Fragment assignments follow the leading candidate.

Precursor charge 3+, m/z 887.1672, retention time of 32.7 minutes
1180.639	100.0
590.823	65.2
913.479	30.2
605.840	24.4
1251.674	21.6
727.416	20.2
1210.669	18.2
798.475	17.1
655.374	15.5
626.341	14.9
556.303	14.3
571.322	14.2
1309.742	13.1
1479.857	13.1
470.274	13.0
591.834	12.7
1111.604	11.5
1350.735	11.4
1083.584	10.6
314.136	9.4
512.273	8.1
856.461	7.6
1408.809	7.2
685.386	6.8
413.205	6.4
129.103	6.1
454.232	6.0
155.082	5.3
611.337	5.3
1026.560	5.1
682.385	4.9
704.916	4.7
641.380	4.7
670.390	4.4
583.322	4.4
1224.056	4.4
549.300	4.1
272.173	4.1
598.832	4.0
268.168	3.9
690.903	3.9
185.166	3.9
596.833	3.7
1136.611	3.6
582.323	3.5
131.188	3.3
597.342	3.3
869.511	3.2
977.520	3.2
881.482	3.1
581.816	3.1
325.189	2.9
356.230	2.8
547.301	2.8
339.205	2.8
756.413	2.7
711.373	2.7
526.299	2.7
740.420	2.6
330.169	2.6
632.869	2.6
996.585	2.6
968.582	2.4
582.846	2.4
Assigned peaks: int. PG at 155.082 | int. VAP at 268.168 | y2 at 272.173 | int. PTD at 314.136 | int. VAPG at 325.189 | int. SLE at 330.169 | b4-NH3 at 339.205 | b4 at 356.230 | int. PTDV at 413.205 | int. PGLGE at 454.232 | y4 at 470.274 | int. PTDVV at 512.273 | b11-H2O²⁺ at 547.301 | b11²⁺ at 556.303 | y5 at 571.322 | y12-H2O²⁺ at 581.816 | y12-H2O²⁺ isotope at 582.323 | y12²⁺ at 590.823 | b12-H2O²⁺ at 596.833 | b12²⁺ at 605.840 | y13²⁺ at 626.341 | b13²⁺ at 655.374 | y6 at 670.390 | b7 at 685.386 | b14²⁺ at 704.916 | y7 at 727.416 | b15²⁺ at 740.420 | b8 at 798.475 | y8 at 856.461 | precursor-NH3³⁺ at 881.482 | y9 at 913.479 | a10 at 968.582 | b10 at 996.585 | y10 at 1026.560 | y11 at 1083.584 | b11 at 1111.604 | y12 at 1180.639 | b12 at 1210.669 | y13 at 1251.674 | b13 at 1309.742 | y14 at 1350.735 | b14 at 1408.809 | b15 at 1479.857
First choice: AKGVSLELPTDVVVAPGLGEGVTPTPR (prob. 99%)
PTMs: none; Monoisotopic mass: 2658.4592 Da; Error: +7.7 ppm; Matched intensity: 86%; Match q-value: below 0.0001; Protein match: Phosphoglycerate kinase (pgk, A0A8S0WDY2); Order not shown by the fragments: A1-V4, S5-E7, P9-T10, P24-T25, P26-R27

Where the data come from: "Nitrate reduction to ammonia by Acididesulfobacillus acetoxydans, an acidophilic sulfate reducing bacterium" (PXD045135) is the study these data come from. Derived from Acididesulfobacillus acetoxydans. For digestion, trypsin was used. MS2 spectra: HCD, acquired on Orbitrap Exploris 480.